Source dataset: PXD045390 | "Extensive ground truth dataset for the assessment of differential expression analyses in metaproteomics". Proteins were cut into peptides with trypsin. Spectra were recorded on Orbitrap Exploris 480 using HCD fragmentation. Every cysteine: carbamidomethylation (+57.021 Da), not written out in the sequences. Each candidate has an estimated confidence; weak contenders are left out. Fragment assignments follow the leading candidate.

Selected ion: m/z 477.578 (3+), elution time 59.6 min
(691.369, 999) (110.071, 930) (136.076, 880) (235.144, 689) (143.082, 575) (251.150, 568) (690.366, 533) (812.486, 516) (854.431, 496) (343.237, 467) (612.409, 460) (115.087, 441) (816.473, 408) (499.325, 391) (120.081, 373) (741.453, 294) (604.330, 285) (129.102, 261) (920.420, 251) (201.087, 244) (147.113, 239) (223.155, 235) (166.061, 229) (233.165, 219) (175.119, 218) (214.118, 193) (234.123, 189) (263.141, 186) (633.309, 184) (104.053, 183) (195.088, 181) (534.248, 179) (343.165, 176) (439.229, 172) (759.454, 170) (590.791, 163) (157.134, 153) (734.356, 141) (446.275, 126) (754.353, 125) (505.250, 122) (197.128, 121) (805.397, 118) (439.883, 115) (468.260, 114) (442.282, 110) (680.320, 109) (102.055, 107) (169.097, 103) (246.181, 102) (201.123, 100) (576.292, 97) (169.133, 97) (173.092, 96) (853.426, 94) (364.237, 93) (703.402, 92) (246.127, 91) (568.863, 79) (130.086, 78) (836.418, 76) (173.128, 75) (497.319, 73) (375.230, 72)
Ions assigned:
* 175.119 = y1 +R
* 439.229 = y3 +TY
* 576.292 = y4 +H
* 633.309 = y5 +G
* 734.356 = y6 +T
* 805.397 = y7 +A
* 920.420 = y8 +D
* 534.248 = y9^2+ +F
* 590.791 = y10^2+ +L
* 439.883 = y11^3+ +H
* 251.150 = b2 +LH
* 364.237 = b3 +L
* 223.155 = a2
* 110.071 = immonium H
* 120.081 = immonium F
* 136.076 = immonium Y
Top hit: LHLFDATGHTYR
ID confidence: 0.99
Elemental formula: C65H95N19O18
Bond coverage: 10 of 11
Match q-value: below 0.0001
Neutral mass: 1429.712 Da
Probable co-eluting peptide: AAAEIGVPVK, charge 2, m/z 477.78; its peaks: b2 143.082, y1 147.113, b3 214.118, y2 246.181, y5 499.325, y6 612.409, y7 741.453, y8 812.486